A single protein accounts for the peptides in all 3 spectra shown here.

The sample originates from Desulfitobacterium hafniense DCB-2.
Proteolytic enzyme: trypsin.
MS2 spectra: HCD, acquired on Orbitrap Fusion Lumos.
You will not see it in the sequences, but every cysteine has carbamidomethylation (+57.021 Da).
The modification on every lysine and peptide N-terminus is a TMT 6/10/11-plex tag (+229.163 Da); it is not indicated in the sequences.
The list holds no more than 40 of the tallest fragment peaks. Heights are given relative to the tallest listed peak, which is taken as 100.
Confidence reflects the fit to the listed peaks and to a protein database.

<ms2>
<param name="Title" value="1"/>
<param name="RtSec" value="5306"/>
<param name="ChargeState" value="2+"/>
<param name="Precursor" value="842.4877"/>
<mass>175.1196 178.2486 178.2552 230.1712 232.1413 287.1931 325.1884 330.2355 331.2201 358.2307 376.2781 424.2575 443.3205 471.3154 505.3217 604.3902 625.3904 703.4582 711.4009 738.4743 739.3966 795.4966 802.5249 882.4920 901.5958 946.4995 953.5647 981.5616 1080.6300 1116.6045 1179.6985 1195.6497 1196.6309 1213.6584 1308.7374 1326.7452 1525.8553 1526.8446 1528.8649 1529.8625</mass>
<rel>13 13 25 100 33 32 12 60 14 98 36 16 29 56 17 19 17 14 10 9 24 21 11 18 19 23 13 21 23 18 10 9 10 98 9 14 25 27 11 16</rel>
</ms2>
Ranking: {"GALPGLGVSSGVVEGR": 0.99}
Assigned peaks: y1 at 175.12; whole tag at 230.17; y2 at 232.14; b1 at 287.19; PGLG internal at 325.19; a2 at 330.24; b2 at 358.23; PGLGV internal at 424.26; a3 at 443.32; b3 at 471.32; b5 at 625.39; b6 at 738.47; b7 at 795.50; y10 at 946.50; y12 at 1116.60; y13-H2O at 1195.65; y13-NH3 at 1196.63; y13 at 1213.66; y14-H2O at 1308.74; y14 at 1326.75

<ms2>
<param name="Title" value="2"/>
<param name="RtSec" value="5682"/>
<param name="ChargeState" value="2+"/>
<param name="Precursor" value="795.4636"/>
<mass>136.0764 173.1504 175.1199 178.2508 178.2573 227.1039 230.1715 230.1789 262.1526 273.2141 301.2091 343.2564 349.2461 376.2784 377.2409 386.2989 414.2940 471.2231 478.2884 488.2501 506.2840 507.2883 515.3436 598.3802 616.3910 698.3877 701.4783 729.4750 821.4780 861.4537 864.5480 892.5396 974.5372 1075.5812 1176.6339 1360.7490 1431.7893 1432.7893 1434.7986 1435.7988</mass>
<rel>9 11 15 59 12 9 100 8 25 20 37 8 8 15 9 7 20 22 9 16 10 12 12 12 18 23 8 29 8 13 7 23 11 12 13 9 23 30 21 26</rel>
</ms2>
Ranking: {"AITTLYPLPESR": 0.99}
Assigned peaks: immonium Y at 136.08; y1 at 175.12; PE internal at 227.10; whole tag at 230.17; y2 at 262.15; a1 at 273.21; b1 at 301.21; a2 at 386.30; b2 at 414.29; y4-NH3 at 471.22; y4 at 488.25; b3 at 515.34; b4-H2O at 598.38; b4 at 616.39; y6 at 698.39; a5 at 701.48; b5 at 729.48; y7 at 861.45; a6 at 864.55; b6 at 892.54; y8 at 974.54; y9 at 1075.58; y10 at 1176.63

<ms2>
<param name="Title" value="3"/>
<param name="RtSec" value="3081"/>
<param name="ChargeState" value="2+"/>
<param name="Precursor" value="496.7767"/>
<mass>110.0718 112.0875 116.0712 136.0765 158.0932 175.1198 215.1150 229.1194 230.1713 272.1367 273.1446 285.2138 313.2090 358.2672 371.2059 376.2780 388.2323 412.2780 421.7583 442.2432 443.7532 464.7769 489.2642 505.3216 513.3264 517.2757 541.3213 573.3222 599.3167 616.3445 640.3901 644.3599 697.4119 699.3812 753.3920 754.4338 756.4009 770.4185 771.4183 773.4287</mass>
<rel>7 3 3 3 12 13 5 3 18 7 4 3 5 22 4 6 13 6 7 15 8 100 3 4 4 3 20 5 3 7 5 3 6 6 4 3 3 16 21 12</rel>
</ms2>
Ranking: {"M(+15.99)VEVGGR": 0.99}
Assigned peaks: immonium R-NH3 at 112.09; y1-NH3 at 158.09; y1 at 175.12; y2-NH3 at 215.12; whole tag at 230.17; y3-NH3 at 272.14; y4-NH3 at 371.21; y4 at 388.23; b2-CH4SO at 412.28; p-CH4SO^2 at 464.78; y5 at 517.28; b3-CH4SO at 541.32; y6-NH3 at 599.32; y6 at 616.34; b4-CH4SO at 640.39; b5-CH4SO at 697.41; b6-CH4SO at 754.43

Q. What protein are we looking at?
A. Pyruvate phosphate dikinase PEP/pyruvate-binding (Dhaf_3294, B8G2G2).

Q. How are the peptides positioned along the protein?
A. AITTLYPLPESR (279-290), MVEVGGR (326-332), GALPGLGVSSGVVEGR (734-749).

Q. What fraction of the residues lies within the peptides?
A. Coverage 4% (35/837 residues).